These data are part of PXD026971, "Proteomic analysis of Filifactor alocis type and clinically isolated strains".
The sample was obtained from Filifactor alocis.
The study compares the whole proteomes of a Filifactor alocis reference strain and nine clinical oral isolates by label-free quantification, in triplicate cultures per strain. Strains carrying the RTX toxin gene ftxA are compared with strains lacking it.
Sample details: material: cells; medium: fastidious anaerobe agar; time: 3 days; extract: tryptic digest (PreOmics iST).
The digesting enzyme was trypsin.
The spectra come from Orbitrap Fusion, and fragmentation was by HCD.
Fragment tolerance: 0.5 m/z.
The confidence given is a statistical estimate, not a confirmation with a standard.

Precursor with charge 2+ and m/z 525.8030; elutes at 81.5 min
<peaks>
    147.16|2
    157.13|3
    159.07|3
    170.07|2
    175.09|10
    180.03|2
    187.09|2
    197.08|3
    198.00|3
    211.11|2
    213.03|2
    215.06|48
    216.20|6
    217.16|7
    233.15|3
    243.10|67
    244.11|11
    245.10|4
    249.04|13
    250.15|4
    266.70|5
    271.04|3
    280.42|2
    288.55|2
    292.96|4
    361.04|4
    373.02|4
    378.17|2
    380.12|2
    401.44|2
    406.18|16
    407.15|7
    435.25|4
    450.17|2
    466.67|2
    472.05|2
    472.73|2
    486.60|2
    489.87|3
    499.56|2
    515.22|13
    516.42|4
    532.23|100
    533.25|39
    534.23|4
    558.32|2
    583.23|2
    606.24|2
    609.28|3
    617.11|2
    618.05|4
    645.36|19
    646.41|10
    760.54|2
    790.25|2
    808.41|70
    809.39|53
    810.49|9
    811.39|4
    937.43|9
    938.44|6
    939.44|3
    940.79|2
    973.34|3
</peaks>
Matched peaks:
- 175.09: y1 +R
- 435.25: y3 +FI
- 532.23: y4 +P
- 266.70: y4++
- 645.36: y5 +I
- 808.41: y6 +Y
- 937.43: y7 +E
- 243.10: b2 +LE
- 406.18: b3 +Y
- 157.13: y1-H2O
- 271.04: y2-NH3
- 515.22: y4-NH3
- 215.06: a2
- 378.17: a3
- 533.25: y4 isotope
- 646.41: y5 isotope
- 938.44: y7 isotope
Peptide candidates:
  LEYIPFIR	0.99
Modified residues: none | Backbone bonds with an ion: 6 of 7 | Species: Filifactor alocis | Measured neutral mass: 1049.591 Da